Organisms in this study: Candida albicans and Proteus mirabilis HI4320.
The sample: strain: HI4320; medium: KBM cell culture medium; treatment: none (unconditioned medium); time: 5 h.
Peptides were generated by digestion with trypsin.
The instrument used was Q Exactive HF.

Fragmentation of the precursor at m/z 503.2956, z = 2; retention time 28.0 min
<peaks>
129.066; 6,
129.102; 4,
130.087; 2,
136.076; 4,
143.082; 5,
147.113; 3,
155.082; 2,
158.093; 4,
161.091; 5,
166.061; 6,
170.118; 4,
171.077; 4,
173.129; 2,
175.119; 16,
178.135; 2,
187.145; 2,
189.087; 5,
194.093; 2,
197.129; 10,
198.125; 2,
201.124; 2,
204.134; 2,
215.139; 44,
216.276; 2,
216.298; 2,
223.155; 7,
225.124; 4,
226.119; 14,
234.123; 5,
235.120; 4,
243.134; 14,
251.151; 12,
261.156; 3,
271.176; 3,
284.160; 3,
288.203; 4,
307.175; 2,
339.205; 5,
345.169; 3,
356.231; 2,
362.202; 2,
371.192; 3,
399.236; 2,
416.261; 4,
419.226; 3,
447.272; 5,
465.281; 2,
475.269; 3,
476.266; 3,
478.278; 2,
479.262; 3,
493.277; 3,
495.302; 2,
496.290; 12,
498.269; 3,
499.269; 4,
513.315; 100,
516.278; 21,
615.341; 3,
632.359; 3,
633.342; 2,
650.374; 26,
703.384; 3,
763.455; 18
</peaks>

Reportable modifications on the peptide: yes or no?
Nope.

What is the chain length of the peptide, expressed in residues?
Peptide length = 8 residues.

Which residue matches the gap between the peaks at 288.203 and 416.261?
The gap amounts to 128.058; the matching residue is glutamine (Q) at residue mass 128.059.

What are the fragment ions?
{"y1 +R": 175.119, "y2 +L": 288.203, "y3 +Q": 416.261, "y4 +P": 513.315, "y5 +H": 650.374, "y6 +L": 763.455, "b2 +EI": 243.134, "b4 +LH": 493.277, "y1-NH3": 158.093, "y2-NH3": 271.176, "y3-NH3": 399.236, "y4-H2O": 495.302, "y4-NH3": 496.290, "y5-NH3": 633.342, "b2-H2O": 225.124, "b4-H2O": 475.269, "a2": 215.139, "a4": 465.281, "internal PQ-CO": 198.125, "internal LH-CO": 223.155, "internal PQ": 226.119, "internal HP": 235.120, "internal LH": 251.151, "internal PQL": 339.205}

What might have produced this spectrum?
{"EILHPQLR": "very strong"}
Probable second peptide in the scan: STLSVPGTGGK/2 at m/z 502.27, with y1 147.113, b2 189.087, y2 204.134, y3 261.156, y4 362.202, y5 419.226, y6 516.278